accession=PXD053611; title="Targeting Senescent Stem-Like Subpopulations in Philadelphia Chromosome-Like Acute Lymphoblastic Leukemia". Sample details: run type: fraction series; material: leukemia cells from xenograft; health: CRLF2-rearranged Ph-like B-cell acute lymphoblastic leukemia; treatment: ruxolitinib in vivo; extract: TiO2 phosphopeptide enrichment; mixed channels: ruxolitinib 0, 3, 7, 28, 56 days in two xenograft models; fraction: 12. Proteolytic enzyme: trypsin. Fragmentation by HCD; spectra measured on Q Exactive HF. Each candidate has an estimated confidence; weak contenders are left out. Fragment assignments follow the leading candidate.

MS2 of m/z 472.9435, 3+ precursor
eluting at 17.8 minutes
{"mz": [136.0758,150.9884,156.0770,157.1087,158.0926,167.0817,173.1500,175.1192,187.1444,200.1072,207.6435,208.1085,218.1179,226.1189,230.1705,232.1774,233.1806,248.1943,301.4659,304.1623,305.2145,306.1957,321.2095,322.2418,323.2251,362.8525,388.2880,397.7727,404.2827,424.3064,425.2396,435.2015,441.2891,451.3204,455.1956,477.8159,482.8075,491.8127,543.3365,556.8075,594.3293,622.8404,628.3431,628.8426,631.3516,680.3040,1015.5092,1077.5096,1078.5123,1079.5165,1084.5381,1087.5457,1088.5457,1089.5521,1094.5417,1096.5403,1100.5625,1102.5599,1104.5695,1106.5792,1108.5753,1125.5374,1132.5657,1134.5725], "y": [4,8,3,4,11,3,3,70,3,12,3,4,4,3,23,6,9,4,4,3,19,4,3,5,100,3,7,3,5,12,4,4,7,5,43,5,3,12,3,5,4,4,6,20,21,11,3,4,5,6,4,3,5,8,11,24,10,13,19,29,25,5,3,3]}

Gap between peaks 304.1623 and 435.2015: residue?
Spacing 131.0392 -> methionine (M), residue mass 131.0405.

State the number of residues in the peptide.
A total of 7 residues.

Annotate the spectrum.
| m/z | ion |
|---|---|
| 175.12 | y(1) +R |
| 304.16 | y(2) +E |
| 435.20 | y(3) +M |
| 680.30 | y(6) +GST |
| 397.77 | b(2)++ +[TMTpro]-K[TMTpro]G |
| 441.29 | b(3)++ +S |
| 491.81 | b(4)++ +T |
| 157.11 | y(1)-H2O |
| 158.09 | y(1)-NH3 |
| 482.81 | b(4)-H2O++ |
| 305.21 | whole tag |

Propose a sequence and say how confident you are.
[TMTpro]-K[TMTpro]GSTMER - near certain, 99%

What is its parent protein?
Cytochrome b-245 light chain (Cyba, Q61462), residues 61 to 67.

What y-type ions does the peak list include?
y1, y2, y3 and y6.

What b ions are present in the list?
b2, b3 and b4.

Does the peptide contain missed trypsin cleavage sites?
1 (after K1).